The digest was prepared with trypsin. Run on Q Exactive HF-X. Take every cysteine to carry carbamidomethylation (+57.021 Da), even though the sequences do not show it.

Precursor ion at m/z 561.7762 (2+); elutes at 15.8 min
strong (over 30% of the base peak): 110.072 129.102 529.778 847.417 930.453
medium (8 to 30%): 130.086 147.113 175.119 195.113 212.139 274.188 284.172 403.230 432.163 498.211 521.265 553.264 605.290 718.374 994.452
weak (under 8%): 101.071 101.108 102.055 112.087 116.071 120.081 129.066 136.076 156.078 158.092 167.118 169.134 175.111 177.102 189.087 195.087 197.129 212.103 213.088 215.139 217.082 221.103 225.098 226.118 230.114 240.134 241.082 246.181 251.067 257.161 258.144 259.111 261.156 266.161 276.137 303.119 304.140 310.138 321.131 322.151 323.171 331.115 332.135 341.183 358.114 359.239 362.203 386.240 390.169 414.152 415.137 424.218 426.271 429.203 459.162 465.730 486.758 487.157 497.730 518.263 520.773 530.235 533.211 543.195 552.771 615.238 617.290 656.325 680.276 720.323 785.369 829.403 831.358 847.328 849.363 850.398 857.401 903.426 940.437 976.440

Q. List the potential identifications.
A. KM[Oxidation]ELSDEVR [firm]

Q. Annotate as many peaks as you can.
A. a1 at 101.108, Imm-E at 102.055, Imm-R-NH3 at 112.087, y1-NH3 at 158.092, y1 at 175.119, b2-CH4SO at 212.139, y2-NH3 at 257.161, b2-NH3 at 259.111, y2 at 274.188, b2 at 276.137, b3-CH4SO at 341.183, internal M[Oxidation]EL at 390.169, y3 at 403.230, y8-CH4SO²⁺ at 465.730, y8²⁺ at 497.730, b4 at 518.263, precursor-CH4SO²⁺ at 529.778, precursor-H2O²⁺ at 552.771, precursor-NH3²⁺ at 553.264, b5 at 605.290, b6-CH4SO at 656.325, y6 at 718.374, b6 at 720.323, b7-CH4SO at 785.369, y7-H2O at 829.403, b7-H2O at 831.358, y7 at 847.417, b7 at 849.363, y8-CH4SO at 930.453, y8-H2O at 976.440, y8 at 994.452

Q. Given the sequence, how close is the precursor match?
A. With a calculated m/z of 561.7766, the error comes to -0.7 ppm.